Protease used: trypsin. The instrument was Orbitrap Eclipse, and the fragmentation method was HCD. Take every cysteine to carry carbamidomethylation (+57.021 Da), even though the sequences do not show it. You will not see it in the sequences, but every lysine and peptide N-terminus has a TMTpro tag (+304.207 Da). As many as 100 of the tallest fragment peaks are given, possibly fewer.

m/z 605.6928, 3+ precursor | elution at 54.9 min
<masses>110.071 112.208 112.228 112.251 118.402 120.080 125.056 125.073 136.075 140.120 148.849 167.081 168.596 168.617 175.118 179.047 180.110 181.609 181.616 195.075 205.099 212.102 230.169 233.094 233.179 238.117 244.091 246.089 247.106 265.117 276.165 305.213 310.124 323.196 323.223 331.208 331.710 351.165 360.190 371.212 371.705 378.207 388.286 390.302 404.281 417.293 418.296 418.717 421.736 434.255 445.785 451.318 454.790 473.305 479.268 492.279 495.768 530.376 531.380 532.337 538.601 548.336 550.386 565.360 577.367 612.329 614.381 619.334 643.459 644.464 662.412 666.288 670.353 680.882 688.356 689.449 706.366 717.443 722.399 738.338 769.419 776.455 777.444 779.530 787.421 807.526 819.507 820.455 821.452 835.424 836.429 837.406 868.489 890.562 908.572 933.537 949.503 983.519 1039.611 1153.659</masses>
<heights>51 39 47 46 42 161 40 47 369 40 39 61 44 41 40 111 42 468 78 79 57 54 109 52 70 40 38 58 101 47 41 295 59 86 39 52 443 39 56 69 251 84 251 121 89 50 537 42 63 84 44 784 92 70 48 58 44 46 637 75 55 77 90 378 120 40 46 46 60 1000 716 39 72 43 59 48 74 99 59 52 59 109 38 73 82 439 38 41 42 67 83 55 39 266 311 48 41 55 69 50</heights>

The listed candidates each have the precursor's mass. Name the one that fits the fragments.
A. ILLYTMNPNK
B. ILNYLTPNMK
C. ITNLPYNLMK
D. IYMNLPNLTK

Candidate A, ILLYTMNPNK. Count the b and y ions that match: 12 for A, 3 for B, 2 for C and 2 for D.

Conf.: 0.99
Peak assignments: [(644.464, "b3"), (451.318, "y1"), (662.412, "y3"), (531.380, "b2"), (418.296, "b1"), (331.710, "y3²⁺"), (807.526, "b4"), (565.360, "y2"), (136.075, "imm(Y)"), (908.572, "b5"), (305.213, "tag ion"), (890.562, "b5-H2O"), (390.302, "a1"), (776.455, "y4"), (247.106, "internal YT-H2O"), (323.196, "y3-NH3²⁺"), (548.336, "y2-NH3"), (779.530, "a4"), (1039.611, "b6"), (246.089, "internal MN"), (205.099, "internal TM-CO"), (212.102, "internal NP"), (233.094, "internal TM"), (1153.659, "b7"), (265.117, "internal YT"), (495.768, "y6-H2O²⁺")]